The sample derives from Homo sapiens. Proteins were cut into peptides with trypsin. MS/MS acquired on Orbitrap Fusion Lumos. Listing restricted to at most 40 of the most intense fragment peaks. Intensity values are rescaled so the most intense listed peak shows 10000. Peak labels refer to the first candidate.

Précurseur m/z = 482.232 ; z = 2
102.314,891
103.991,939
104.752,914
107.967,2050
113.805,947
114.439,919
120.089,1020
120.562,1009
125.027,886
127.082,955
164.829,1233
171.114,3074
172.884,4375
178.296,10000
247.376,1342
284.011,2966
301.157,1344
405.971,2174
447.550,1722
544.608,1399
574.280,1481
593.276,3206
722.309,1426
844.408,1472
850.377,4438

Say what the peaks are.
850.377 = y8, 593.276 = y5, 171.114 = b2, 722.309 = y6

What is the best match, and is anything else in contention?
LGAEASC(cam)QK
Confidence: confident